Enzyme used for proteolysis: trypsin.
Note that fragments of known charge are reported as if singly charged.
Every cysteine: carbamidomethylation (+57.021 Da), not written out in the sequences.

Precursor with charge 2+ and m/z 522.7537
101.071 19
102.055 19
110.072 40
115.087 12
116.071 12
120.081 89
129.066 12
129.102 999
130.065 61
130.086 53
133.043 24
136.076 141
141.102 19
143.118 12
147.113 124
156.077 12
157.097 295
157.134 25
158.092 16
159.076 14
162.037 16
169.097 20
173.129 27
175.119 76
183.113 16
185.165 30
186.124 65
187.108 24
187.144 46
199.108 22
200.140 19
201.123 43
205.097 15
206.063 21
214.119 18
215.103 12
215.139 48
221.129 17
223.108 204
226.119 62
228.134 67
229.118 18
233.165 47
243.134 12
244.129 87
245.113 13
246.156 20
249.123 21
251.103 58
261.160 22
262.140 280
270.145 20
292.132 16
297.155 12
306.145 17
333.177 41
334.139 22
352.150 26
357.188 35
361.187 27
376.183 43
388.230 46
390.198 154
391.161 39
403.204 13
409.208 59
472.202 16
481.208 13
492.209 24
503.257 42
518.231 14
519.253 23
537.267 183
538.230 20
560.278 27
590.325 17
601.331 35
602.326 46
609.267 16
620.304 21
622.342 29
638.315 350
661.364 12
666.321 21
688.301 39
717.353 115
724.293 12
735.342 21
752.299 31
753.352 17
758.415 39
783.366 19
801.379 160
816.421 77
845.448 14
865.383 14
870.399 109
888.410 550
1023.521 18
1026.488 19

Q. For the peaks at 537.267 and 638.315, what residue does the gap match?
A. The interval measures 101.048 and matches threonine (T), residue mass 101.048.

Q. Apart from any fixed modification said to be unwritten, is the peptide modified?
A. Negative.

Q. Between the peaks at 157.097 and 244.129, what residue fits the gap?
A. The separation is 87.032, consistent with serine (S) at residue mass 87.032.

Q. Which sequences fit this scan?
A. GVSYTFGADK
Confidence: 0.99
Other possibilities: none in contention

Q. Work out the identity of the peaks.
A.
101.071  int. GA-CO
120.081  Imm-F
129.066  int. GA
129.102  a2
130.086  y1-NH3
136.076  Imm-Y
147.113  y1
157.097  b2
169.097  int. VS-H2O
187.108  int. VS
205.097  int. FG
221.129  int. TF-CO
223.108  int. SY-CO
226.119  b3-H2O
244.129  b3
245.113  y2-NH3
249.123  int. TF
251.103  int. SY
262.140  y2
306.145  int. TFG
333.177  y3
334.139  int. SYT-H2O
352.150  int. SYT
390.198  y4
391.161  int. FGAD
519.253  y5-H2O
537.267  y5
620.304  y6-H2O
638.315  y6
783.366  b8
801.379  y7
870.399  y8-H2O
888.410  y8

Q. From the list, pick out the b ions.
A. b2, b3 and b8.

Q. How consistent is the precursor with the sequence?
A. theoretical_mz=522.7535; error=+0.5 ppm.

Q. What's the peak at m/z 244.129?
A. The ion b3 accounts for m/z 244.129: the first 3 residues (GVS), charge 1+.

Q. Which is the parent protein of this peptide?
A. Serine/threonine-protein phosphatase (LOC104245415, A0A1U7YBJ4, Nicotiana sylvestris), residues 218 to 227 (shared; other genes: 1).